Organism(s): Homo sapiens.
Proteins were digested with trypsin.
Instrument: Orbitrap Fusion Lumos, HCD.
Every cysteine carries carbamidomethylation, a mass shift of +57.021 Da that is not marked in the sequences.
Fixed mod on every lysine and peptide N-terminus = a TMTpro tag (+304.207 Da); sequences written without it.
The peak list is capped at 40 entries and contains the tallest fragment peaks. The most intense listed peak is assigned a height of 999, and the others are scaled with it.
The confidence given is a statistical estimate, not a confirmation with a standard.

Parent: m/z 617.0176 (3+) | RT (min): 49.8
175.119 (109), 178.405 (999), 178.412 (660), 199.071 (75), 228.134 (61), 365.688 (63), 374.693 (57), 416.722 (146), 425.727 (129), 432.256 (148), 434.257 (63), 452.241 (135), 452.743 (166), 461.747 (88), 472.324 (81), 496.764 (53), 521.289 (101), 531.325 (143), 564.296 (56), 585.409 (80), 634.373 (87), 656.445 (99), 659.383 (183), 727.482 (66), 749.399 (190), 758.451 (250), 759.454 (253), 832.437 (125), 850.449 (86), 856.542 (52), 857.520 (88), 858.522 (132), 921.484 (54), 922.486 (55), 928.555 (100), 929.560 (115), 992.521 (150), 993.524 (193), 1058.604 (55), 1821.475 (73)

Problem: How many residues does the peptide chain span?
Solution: Its length is 15 residues.

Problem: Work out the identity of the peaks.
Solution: 175.119 y1, 432.256 y4, 531.325 y5, 659.383 y6, 758.451 y7, 857.520 y8, 928.555 y9, 434.257 b1, 521.289 b2, 634.373 b3, 749.399 b4, 850.449 b5, 921.484 b6, 992.521 b7, 832.437 b5-H2O, 922.486 b6 M+1, 929.560 y9 M+1

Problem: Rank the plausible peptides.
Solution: ESLDTAAVVQVGISR, probability 99%

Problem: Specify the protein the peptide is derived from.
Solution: E3 ubiquitin-protein ligase RBBP6 (RBBP6, Q7Z6E9), residues 1675 to 1689.

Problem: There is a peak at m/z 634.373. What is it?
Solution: Identity of m/z 634.373: b3 - the first 3 residues (ESL), charge 1+.